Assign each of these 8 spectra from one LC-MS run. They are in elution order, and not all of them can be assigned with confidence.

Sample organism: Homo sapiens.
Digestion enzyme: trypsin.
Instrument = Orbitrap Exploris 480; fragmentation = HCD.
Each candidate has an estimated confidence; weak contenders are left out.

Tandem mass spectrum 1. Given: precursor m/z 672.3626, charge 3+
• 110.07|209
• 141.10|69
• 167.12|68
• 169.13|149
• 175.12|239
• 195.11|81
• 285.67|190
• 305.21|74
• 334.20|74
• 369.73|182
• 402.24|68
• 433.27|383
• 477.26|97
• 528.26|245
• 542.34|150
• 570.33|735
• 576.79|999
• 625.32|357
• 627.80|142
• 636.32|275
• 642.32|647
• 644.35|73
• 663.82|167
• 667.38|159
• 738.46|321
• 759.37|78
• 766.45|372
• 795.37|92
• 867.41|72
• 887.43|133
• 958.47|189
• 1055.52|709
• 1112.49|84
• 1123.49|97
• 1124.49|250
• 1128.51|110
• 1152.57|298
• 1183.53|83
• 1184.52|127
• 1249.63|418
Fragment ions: 110.07 -> immonium H, 167.12 -> int PP-CO, 175.12 -> y1, 195.11 -> int PP, 285.67 -> b2++, 305.21 -> tag ion, 334.20 -> b3++, 402.24 -> y3, 433.27 -> b1, 528.26 -> y9++, 542.34 -> a2, 570.33 -> b2, 576.79 -> y10++, 625.32 -> y11++, 644.35 -> y5, 667.38 -> b3, 738.46 -> a4, 759.37 -> y6, 766.45 -> b4, 887.43 -> y7, 958.47 -> y8, 1055.52 -> y9, 1152.57 -> y10, 1249.63 -> y11
Candidates, best first:
#1 [+304.2071]-QHPVPPPAQN[+0.9840]QNQVR | 0.85
#2 [+304.2071]-QHPVPPPAQNQN[+0.9840]QVR | 0.10
Molecular formula: C81[13C]7H140N26[15N]2O26
Theoretical neutral mass: 2014.0669 Da
Bonds covered: 12 of 14
Measured neutral mass: 2014.066 Da
Order not shown by the fragments: Q11-N12, Q13-V14

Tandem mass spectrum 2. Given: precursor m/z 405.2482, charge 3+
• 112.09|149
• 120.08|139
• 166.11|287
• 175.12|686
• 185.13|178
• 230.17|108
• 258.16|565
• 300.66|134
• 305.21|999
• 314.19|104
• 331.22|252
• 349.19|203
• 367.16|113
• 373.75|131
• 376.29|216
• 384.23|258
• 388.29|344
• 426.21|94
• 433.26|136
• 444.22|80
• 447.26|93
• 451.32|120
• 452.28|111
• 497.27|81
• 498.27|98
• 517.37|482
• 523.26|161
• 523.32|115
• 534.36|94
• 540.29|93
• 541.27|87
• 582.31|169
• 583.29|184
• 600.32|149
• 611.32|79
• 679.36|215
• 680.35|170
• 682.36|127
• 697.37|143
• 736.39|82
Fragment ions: 112.09 -> immonium R-NH3, 166.11 -> y2++, 175.12 -> y1, 300.66 -> y5++, 305.21 -> tag ion, 314.19 -> y2-NH3, 331.22 -> y2, 349.19 -> y6++, 367.16 -> int PPGN[+0.9840], 376.29 -> a1, 426.21 -> int PGN[+0.9840]R, 517.37 -> b2, 523.26 -> int PPGN[+0.9840]R, 583.29 -> y5-NH3, 600.32 -> y5, 680.35 -> y6-NH3, 697.37 -> y6
Candidates, best first:
#1 [+304.2071]-VLPPGN[+0.9840]RR | 0.95
Molecular formula: C47[13C]7H93N15[15N]2O14
Theoretical neutral mass: 1212.7263 Da
Bonds covered: 4 of 7
Measured neutral mass: 1212.723 Da
Order not shown by the fragments: V1-L2, P4-N6

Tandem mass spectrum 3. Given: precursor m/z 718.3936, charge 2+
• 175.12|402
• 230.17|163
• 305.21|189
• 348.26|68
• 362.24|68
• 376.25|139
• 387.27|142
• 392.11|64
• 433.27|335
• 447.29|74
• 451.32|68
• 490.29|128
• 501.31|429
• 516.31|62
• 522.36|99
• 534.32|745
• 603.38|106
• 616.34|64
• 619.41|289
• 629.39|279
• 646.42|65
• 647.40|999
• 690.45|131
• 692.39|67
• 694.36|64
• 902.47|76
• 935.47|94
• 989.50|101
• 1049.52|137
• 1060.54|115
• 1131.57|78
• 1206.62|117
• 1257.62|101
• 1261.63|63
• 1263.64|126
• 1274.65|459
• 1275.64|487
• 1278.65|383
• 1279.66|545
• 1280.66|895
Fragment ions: 175.12 -> y1, 305.21 -> tag ion, 348.26 -> a1, 376.25 -> b1, 387.27 -> y3, 447.29 -> b2, 501.31 -> y4, 516.31 -> b3-H2O, 534.32 -> b3, 616.34 -> y5, 692.39 -> b5, 902.47 -> y8, 935.47 -> b7, 989.50 -> y9, 1049.52 -> b8, 1060.54 -> y10
Candidates, best first:
#1 [+304.2071]-AASGTQN[+0.9840]NVLR | 0.98
Molecular formula: C53[13C]7H103N17[15N]2O21
Theoretical neutral mass: 1434.7751 Da
Bonds covered: 8 of 10
Measured neutral mass: 1434.773 Da
Order not shown by the fragments: G4-T5, V9-L10

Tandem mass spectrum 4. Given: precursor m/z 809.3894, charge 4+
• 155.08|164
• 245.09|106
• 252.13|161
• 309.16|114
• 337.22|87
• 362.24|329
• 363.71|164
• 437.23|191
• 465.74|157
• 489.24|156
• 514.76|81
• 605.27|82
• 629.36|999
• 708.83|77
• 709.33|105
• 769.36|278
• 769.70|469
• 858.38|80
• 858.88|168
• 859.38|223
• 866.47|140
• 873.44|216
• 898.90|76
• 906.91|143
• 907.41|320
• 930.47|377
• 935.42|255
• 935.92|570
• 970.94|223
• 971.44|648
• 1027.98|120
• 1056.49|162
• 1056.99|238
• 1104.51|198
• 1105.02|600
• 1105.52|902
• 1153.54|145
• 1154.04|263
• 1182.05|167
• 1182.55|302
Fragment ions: 252.13 -> int GPP, 309.16 -> int GPPG, 362.24 -> b1, 489.24 -> y5, 629.36 -> b4, 708.83 -> y15++, 709.33 -> y15++ iso1, 858.38 -> y18++, 859.38 -> y9, 866.47 -> b7-CH4SO, 873.44 -> b6, 906.91 -> y19++, 930.47 -> b7, 935.42 -> y20++, 970.94 -> y21++, 1104.51 -> y24++
Candidates, best first:
#1 [+304.2071]-GPP[+15.9949]GPM[+15.9949]GPPGLAGPP[+15.9949]GESGREGAP[+15.9949]GAEGSP[+15.9949]GR | 0.35
Measured neutral mass: 3233.528 Da

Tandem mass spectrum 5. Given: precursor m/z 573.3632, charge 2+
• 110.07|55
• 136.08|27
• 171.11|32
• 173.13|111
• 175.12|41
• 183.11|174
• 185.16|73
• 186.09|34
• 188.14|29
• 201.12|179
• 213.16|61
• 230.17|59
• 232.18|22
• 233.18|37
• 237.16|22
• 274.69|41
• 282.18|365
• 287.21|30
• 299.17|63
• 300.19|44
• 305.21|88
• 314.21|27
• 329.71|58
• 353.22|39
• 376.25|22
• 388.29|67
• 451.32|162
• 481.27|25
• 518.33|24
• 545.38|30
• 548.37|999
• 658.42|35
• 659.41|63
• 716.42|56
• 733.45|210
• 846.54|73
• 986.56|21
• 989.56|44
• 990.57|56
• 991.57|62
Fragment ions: 171.11 -> int LG, 173.13 -> a2, 183.11 -> b2-H2O, 185.16 -> int VL-CO, 186.09 -> int GQ, 201.12 -> b2, 213.16 -> int VL, 282.18 -> b3-H2O, 299.17 -> int LGQ, 300.19 -> b3, 305.21 -> tag ion, 314.21 -> int TVL, 451.32 -> y1, 548.37 -> y2, 658.42 -> y3-H2O, 659.41 -> y3-NH3, 716.42 -> y4-NH3, 733.45 -> y4, 846.54 -> y5
Candidates, best first:
#1 VTVLGQPK[+304.2071] | 0.99
Molecular formula: C46[13C]7H93N11[15N]2O14
Theoretical neutral mass: 1144.7140 Da
Bonds covered: 5 of 7
Measured neutral mass: 1144.712 Da
Order not shown by the fragments: V1-T2, G5-Q6

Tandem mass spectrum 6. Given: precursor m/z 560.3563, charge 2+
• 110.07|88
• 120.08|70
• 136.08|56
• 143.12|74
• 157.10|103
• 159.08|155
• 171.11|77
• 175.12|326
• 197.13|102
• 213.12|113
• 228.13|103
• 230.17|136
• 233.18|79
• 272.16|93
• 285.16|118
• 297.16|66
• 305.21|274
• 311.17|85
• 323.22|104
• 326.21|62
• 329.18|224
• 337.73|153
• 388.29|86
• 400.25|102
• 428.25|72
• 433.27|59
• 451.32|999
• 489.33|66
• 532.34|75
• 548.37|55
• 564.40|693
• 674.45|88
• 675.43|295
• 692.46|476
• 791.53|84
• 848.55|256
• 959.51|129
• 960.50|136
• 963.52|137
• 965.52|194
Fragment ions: 143.12 -> int GI-CO, 157.10 -> int GV, 159.08 -> b2, 171.11 -> int GI, 228.13 -> int VQ, 272.16 -> b3, 285.16 -> int GVQ, 305.21 -> tag ion, 311.17 -> b4-H2O, 329.18 -> b4, 400.25 -> a5, 428.25 -> b5, 451.32 -> y1, 564.40 -> y2, 674.45 -> y3-H2O, 675.43 -> y3-NH3, 692.46 -> y3, 791.53 -> y4, 848.55 -> y5
Candidates, best first:
#1 TGIGVQLK[+304.2071] | 0.99
Molecular formula: C44[13C]7H91N11[15N]2O14
Theoretical neutral mass: 1118.6984 Da
Bonds covered: 6 of 7
Measured neutral mass: 1118.698 Da
Order not shown by the fragments: T1-G2

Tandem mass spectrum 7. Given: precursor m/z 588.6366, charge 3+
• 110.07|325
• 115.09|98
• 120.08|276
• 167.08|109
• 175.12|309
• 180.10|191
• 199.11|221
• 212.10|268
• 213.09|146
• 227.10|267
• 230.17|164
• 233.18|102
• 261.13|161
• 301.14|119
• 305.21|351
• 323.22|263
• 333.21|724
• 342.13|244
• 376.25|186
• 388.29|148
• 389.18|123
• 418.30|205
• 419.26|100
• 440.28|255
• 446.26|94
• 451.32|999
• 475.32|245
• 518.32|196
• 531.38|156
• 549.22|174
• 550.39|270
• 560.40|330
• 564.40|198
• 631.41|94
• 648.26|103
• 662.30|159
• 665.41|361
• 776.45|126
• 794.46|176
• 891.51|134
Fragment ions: 261.13 -> b2, 305.21 -> tag ion, 333.21 -> y3++, 342.13 -> int PED, 389.18 -> b3, 446.26 -> y5++, 451.32 -> y1, 549.22 -> b4, 550.39 -> y2, 662.30 -> b5, 665.41 -> y3, 776.45 -> y4-H2O, 794.46 -> y4, 891.51 -> y5
Candidates, best first:
#1 LM[+15.9949]QC[+57.0215]LPNPEDVK[+304.2071] | 0.99
Molecular formula: C69[13C]7H127N17[15N]2O24S2
Theoretical neutral mass: 1762.8918 Da
Bonds covered: 9 of 11
Measured neutral mass: 1762.888 Da
Order not shown by the fragments: L1-M2, P6-N7

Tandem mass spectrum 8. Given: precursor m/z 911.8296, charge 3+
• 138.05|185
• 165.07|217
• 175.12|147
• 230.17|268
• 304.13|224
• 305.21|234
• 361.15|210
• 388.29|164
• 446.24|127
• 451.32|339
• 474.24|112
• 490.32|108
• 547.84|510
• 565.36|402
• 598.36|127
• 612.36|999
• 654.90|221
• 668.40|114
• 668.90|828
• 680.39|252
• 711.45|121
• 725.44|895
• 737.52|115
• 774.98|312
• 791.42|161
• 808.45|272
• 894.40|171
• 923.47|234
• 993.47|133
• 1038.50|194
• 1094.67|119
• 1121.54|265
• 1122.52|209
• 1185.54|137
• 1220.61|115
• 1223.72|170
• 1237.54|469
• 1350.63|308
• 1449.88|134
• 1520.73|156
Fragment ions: 305.21 -> tag ion, 451.32 -> y1, 490.32 -> b3++, 547.84 -> b4++, 565.36 -> y2, 612.36 -> b5++, 668.90 -> b6++, 680.39 -> y3, 725.44 -> b7++, 737.52 -> b1, 774.98 -> b8++, 791.42 -> y4-NH3, 808.45 -> y4, 923.47 -> y5, 1038.50 -> y6, 1094.67 -> b4, 1121.54 -> y7-CH4SO, 1185.54 -> y7, 1220.61 -> y8-CH4SO, 1223.72 -> b5, 1449.88 -> b7
Candidates, best first:
#1 [+304.2071]-K[+304.2071]LEDEILVM[+15.9949]DDQN[+0.9840]NK[+304.2071] | 0.99
Molecular formula: C99[13C]21H200N22[15N]6O40S
Theoretical neutral mass: 2732.4724 Da
Bonds covered: 13 of 14
Measured neutral mass: 2732.467 Da
Order not shown by the fragments: L2-E3